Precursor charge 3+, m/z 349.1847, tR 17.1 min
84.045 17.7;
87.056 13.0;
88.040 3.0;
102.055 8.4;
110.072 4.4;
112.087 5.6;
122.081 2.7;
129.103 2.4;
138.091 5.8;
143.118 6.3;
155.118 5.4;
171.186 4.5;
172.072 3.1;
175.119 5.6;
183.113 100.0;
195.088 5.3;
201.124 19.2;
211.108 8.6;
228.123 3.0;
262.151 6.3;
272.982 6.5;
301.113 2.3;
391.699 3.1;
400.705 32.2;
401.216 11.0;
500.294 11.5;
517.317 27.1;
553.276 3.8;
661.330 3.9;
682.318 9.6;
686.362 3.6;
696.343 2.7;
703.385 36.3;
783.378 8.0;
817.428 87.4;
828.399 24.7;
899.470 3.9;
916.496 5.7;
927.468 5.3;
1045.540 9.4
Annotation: 175.119 y1 +R; 262.151 y2 +S; 517.317 y4 +VR; 703.385 y6 +GE; 817.428 y7 +N; 916.496 y8 +V; 500.294 y4-NH3; 686.362 y6-NH3; 400.705 y7-NH3++; 899.470 y8-NH3; 211.108 b2-H2O; 102.055 a1; 201.124 a2; 1045.540 precursor; 172.072 internal NG; 301.113 internal NGE; 84.045 imm(E-H2O); 87.056 imm(N); 112.087 imm(R-NH3)
What it could be:
1) EVNGEVRSR (confident, 99%)
Formula: C41H72N16O16
Precursor error: +1.0 ppm
Intensity explained: 58%
Bonds covered: 6 of 8
Protein: Golgin subfamily A member 3 (GOLGA3, Q08378)
Location: 378-386
Species: Homo sapiens
Measured neutral mass: 1044.532 Da
Residues the ladder does not order: G4-E5, V6-R7

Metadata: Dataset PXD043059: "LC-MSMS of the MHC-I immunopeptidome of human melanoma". Source species: Homo sapiens. Sample details: extract: MHC class I immunoprecipitated peptides. These are peptides measured without any protease digest. Instrument | orbitrap.